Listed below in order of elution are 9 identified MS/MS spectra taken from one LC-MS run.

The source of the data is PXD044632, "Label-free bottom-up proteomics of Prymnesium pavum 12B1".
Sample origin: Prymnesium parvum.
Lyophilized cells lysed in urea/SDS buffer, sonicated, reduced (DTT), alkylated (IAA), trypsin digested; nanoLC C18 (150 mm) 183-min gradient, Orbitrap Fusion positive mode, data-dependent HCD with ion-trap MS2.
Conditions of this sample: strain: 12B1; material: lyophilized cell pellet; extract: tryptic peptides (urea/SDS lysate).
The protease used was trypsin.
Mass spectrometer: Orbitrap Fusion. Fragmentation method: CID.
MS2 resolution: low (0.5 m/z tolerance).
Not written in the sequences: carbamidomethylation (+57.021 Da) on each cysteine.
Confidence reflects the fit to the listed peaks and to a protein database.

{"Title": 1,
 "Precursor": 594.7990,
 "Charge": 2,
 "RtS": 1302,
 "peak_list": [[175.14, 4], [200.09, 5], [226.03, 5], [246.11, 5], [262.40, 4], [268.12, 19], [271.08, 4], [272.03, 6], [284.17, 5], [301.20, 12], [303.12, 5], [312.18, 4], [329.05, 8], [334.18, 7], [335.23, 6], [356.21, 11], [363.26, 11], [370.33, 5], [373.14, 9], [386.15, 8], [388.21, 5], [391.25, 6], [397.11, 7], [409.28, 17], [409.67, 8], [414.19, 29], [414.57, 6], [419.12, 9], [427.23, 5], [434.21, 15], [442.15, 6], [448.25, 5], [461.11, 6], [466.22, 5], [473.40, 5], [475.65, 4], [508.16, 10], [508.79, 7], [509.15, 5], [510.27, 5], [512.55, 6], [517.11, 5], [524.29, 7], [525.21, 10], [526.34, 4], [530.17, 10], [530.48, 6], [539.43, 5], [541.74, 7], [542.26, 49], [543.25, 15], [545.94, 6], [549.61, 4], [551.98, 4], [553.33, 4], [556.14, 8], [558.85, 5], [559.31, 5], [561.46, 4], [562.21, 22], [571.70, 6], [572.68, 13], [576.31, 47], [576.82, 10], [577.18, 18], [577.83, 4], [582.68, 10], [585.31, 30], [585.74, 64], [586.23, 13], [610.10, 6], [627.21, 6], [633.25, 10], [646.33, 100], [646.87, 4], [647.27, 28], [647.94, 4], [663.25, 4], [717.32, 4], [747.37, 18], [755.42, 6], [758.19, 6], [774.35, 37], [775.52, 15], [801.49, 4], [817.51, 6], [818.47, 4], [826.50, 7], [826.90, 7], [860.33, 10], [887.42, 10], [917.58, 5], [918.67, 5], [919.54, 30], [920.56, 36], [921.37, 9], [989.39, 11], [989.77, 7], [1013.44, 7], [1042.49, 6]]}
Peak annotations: 175.14 is y1+, 200.09 is b2+, 301.20 is a3+, 312.18 is b3-NH3+, 329.05 is b3+, 363.26 is y3+, 414.19 is a4+, 434.21 is y4+, 442.15 is b4+, 556.14 is b5+, 562.21 is y5+, 585.74 is precursor-H2O++, 627.21 is b6+, 633.25 is y6+, 747.37 is y7+, 755.42 is b7+, 826.50 is b8+, 860.33 is y8+, 989.39 is y9+
Suggested sequence: AQELNAQATSR (confidence 99%)
Formula: C47H81N17O19
Intensity explained: 23%
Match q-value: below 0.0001

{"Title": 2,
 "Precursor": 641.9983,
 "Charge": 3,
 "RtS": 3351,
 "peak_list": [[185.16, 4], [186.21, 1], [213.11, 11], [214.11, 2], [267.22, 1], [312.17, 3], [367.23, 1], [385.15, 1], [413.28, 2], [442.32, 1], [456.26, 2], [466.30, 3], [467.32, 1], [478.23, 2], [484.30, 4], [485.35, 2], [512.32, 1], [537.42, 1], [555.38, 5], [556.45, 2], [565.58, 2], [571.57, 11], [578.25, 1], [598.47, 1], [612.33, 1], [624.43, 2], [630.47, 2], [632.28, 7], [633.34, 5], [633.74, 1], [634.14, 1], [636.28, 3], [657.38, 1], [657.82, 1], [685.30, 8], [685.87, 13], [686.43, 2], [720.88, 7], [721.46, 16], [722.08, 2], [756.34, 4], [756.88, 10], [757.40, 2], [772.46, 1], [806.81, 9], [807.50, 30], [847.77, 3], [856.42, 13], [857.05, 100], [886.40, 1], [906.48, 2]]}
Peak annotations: 185.16 is a2+, 213.11 is b2+, 312.17 is b3+, 466.30 is b5-H2O+, 467.32 is b5-H2O+ isotope, 484.30 is b5+, 485.35 is b5+ isotope, 555.38 is b6+, 556.45 is b6+ isotope, 571.57 is y16+++ or b11++, 685.30 is y12++, 720.88 is y13++, 756.34 is y14++, 806.81 is y15++, 856.42 is y16++
Suggested sequence: LVVTAAGYDHDQLVSHAK (confidence 99%)
Formula: C85H134N24O27
Intensity explained: 27%
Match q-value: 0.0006

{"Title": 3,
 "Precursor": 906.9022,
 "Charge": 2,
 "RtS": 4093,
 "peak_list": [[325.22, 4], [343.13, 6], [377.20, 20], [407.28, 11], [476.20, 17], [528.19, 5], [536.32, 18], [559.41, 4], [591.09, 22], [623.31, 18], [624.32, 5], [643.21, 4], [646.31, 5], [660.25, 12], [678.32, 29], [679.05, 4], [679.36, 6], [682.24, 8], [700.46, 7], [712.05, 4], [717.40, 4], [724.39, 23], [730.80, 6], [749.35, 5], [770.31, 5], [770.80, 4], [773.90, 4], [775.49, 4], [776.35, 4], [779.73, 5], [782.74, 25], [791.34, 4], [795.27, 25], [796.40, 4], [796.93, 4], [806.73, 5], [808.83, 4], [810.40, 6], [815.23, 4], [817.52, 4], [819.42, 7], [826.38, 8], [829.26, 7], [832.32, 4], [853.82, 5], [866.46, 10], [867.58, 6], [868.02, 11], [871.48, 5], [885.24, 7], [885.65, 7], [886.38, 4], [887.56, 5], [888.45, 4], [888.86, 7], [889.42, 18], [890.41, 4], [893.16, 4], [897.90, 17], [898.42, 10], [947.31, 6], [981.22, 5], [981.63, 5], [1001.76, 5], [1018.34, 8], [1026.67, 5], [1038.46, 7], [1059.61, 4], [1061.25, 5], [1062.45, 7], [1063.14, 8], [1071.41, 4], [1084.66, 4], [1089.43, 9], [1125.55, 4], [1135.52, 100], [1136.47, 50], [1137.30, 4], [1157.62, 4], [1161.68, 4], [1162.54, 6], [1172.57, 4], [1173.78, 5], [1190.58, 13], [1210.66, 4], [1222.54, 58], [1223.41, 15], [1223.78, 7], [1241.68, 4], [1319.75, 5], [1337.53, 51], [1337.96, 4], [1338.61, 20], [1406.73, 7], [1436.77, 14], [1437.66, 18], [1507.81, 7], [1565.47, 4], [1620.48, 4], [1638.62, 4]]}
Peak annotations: 377.20 is b3+, 407.28 is y3+, 476.20 is b4+, 536.32 is y4+, 591.09 is b5+, 623.31 is y5+, 624.32 is y5+ isotope, 660.25 is b6-H2O+ or y13-H2O++, 678.32 is b6+, 724.39 is y6+, 775.49 is b7+, 782.74 is y15++, 795.27 is y7+, 796.40 is y7+ isotope, 832.32 is b8+, 866.46 is y8+, 867.58 is y8+ isotope, 897.90 is precursor-H2O++, 1018.34 is b10+, 1038.46 is y10+, 1071.41 is b11-H2O+, 1089.43 is b11+, 1135.52 is y11+, 1136.47 is y11+ isotope, 1162.54 is a12+, 1172.57 is b12-H2O+, 1190.58 is b12+, 1222.54 is y12+, 1223.41 is y12+ isotope, 1337.53 is y13+, 1406.73 is b14+, 1436.77 is y14+, 1507.81 is b15+, 1638.62 is b16+
Suggested sequence: TFQVDSPGDAATSETMR (confidence 99%)
Formula: C74H117N21O30S
Intensity explained: 62%
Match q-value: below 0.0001

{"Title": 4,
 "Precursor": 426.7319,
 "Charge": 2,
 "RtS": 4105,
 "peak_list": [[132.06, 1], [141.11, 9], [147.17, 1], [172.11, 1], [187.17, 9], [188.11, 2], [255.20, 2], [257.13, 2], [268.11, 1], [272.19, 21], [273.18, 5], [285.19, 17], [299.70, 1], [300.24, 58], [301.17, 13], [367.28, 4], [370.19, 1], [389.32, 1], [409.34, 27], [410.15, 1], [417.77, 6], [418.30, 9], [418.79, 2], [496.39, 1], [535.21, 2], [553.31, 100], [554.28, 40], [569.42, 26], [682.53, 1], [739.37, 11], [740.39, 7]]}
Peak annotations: 147.17 is y1+, 272.19 is a2+, 300.24 is b2+, 417.77 is precursor-H2O++, 535.21 is y5-H2O+, 553.31 is y5+, 554.28 is y5+ isotope, 739.37 is y6+, 740.39 is y6+ isotope
Suggested sequence: LWGTFTK (confidence 99%)
Formula: C42H61N9O10
Intensity explained: 64%
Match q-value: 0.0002

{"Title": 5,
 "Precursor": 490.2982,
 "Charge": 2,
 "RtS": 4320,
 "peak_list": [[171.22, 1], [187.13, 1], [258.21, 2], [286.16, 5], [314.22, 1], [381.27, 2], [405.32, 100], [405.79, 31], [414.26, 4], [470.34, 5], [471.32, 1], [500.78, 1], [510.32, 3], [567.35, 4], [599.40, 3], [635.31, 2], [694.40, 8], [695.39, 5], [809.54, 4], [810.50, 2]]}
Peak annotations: 381.27 is b4+, 405.32 is y7++, 470.34 is y4+, 471.32 is y4+ isotope, 510.32 is b5+, 599.40 is y5+, 694.40 is y6-H2O+, 809.54 is y7+, 810.50 is y7+ isotope
Suggested sequence: GLPLEPVVR (confidence 90%)
Formula: C45H78N12O12
Intensity explained: 69%
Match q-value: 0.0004

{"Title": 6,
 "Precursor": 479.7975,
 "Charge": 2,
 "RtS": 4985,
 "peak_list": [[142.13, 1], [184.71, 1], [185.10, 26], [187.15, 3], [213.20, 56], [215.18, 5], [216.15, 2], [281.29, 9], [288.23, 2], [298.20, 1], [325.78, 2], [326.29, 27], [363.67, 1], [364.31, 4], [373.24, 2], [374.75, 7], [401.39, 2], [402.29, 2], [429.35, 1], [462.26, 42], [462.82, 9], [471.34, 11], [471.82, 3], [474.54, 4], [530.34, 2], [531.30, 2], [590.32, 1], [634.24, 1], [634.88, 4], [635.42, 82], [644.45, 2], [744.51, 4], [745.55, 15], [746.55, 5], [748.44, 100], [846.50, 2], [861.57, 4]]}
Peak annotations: 187.15 is a2+, 215.18 is b2+, 429.35 is b4+, 744.51 is y6+
Suggested sequence: ITTLELLR (confidence 90%)
Formula: C43H79N11O13
Intensity explained: 3%
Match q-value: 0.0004

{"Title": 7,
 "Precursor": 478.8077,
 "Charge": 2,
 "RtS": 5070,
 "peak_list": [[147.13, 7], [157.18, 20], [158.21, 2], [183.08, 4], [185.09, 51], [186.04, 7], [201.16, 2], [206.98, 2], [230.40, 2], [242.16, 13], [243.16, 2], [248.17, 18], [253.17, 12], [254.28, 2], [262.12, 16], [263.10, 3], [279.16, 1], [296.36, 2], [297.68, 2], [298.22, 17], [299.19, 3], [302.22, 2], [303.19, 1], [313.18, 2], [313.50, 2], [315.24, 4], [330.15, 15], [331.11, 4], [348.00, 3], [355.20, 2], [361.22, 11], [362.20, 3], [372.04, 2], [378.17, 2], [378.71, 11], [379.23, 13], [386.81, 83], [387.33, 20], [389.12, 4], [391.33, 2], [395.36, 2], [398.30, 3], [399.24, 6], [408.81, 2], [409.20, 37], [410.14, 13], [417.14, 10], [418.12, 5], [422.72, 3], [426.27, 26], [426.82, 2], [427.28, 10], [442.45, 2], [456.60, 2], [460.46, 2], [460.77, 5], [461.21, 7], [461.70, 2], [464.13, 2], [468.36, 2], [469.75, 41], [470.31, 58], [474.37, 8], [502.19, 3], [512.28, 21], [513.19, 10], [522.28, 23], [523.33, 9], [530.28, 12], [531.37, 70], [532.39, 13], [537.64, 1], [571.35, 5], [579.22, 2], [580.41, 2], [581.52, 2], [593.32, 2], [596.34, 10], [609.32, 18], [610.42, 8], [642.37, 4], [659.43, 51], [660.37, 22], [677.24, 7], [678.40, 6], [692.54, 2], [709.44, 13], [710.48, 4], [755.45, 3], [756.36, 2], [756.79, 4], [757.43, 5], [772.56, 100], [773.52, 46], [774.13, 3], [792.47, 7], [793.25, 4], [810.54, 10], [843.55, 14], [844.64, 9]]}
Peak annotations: 147.13 is y1+, 157.18 is a2+, 185.09 is b2+, 248.17 is y2+, 298.22 is b3+, 330.15 is y6++, 361.22 is y3+, 362.20 is y3+ isotope, 386.81 is y7++, 398.30 is a4+, 426.27 is b4+, 469.75 is precursor-H2O++, 474.37 is y4+, 531.37 is y5+, 532.39 is y5+ isotope, 596.34 is b6+, 642.37 is y6-NH3+, 659.43 is y6+, 660.37 is y6+ isotope, 709.44 is b7+, 710.48 is b7+ isotope, 755.45 is y7-NH3+, 772.56 is y7+, 773.52 is y7+ isotope, 792.47 is b8-H2O+, 810.54 is b8+, 843.55 is y8+, 844.64 is y8+ isotope
Suggested sequence: LALQGLLTK (confidence 99%)
Formula: C44H81N11O12
Intensity explained: 59%
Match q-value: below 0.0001

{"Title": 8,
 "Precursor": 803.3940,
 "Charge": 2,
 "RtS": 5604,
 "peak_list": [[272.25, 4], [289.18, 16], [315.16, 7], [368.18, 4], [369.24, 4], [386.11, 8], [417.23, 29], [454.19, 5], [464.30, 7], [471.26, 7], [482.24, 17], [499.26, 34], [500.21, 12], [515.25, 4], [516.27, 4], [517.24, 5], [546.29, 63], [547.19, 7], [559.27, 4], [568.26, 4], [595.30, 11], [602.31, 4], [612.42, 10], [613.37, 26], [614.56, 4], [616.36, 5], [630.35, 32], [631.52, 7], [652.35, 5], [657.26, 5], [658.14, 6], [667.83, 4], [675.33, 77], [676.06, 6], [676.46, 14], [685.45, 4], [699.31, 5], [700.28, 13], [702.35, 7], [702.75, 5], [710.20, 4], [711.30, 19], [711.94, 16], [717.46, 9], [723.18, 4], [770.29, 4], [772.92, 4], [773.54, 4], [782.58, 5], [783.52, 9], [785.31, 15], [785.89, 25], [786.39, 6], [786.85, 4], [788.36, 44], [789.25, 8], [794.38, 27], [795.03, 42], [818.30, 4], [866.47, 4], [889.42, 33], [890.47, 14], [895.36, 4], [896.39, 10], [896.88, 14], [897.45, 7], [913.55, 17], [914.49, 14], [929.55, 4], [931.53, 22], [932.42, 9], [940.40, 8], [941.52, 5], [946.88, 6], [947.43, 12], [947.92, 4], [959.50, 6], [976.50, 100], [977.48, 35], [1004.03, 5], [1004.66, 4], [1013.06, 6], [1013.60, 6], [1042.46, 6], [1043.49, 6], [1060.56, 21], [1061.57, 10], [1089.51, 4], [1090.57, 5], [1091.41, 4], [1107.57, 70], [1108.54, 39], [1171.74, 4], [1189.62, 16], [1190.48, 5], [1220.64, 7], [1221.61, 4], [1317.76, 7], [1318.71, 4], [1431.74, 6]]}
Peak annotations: 289.18 is y2+, 368.18 is b4-H2O+, 417.23 is y3+, 471.26 is a5+, 482.24 is b5-NH3+, 499.26 is b5+, 500.21 is b5+ isotope, 546.29 is y4+, 547.19 is y4+ isotope, 602.31 is a6+, 612.42 is b6-H2O+, 613.37 is b6-NH3+, 614.56 is b6-NH3+ isotope, 630.35 is b6+, 631.52 is b6+ isotope, 657.26 is y5-H2O+, 667.83 is y11++, 675.33 is y5+, 699.31 is b7-H2O+, 700.28 is b7-NH3+, 711.30 is y12++, 717.46 is b7+, 788.36 is y6+, 789.25 is y6+ isotope, 794.38 is precursor-H2O++, 889.42 is y7+, 890.47 is y7+ isotope, 913.55 is b9-H2O+, 931.53 is b9+, 932.42 is b9+ isotope, 959.50 is y8-NH3+, 976.50 is y8+, 977.48 is y8+ isotope, 1042.46 is b10-H2O+, 1043.49 is b10-NH3+, 1060.56 is b10+, 1061.57 is b10+ isotope, 1089.51 is y9-H2O+, 1090.57 is y9-NH3+, 1107.57 is y9+, 1108.54 is y9+ isotope, 1189.62 is b11+, 1190.48 is b11+ isotope, 1220.64 is y10+, 1221.61 is y10+ isotope, 1317.76 is b12+, 1318.71 is b12+ isotope, 1431.74 is b13+
Suggested sequence: ALSNLMSTLEEQNR (confidence 99%)
Formula: C65H112N20O25S
Intensity explained: 71%
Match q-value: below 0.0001

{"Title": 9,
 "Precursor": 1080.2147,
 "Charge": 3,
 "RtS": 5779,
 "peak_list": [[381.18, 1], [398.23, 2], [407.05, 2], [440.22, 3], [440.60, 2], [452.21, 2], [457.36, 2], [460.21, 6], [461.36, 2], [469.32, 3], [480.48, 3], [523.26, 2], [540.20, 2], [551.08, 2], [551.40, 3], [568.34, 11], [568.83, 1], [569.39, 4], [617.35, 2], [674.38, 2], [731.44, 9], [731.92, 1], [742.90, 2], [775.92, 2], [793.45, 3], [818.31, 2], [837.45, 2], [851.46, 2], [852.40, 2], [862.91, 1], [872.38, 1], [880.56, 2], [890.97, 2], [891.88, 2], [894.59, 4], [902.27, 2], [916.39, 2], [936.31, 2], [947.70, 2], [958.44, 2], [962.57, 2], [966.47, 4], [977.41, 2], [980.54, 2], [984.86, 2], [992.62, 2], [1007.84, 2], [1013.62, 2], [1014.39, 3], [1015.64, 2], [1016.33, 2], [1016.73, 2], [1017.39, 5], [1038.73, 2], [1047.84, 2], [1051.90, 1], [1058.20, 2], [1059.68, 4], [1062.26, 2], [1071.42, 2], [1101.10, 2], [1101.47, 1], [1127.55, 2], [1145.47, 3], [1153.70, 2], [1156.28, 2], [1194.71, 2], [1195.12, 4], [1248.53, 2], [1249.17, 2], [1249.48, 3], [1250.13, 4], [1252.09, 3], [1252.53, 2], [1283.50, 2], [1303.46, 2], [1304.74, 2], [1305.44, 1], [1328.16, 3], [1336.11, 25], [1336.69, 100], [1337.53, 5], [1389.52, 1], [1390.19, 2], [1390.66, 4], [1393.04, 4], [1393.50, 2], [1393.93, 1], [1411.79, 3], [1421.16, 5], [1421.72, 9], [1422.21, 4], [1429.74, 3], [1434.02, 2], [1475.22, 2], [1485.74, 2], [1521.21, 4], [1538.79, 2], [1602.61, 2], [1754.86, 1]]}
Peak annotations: 551.40 is b6-NH3+, 568.34 is b6+, 674.38 is y6+, 742.90 is y13++, 793.45 is y14++, 851.46 is b9+, 852.40 is b9+ isotope, 1194.71 is y22++, 1249.48 is b13+, 1252.09 is y23++, 1336.11 is y25++, 1336.69 is b14+, 1337.53 is b14+ isotope, 1390.66 is b15-NH3+, 1393.04 is y26++, 1421.16 is y27++
Suggested sequence: VVAQGLPADSTPLSAVM(ox)TPRPDTMLPTDSVR (confidence 85%); else VVAQGLPADSTPLSAVMTPRPDTM(ox)LPTDSVR (confidence 5%)
The doubt is over which residue is modified.
Formula: C138H232N38O47S2
Intensity explained: 46%
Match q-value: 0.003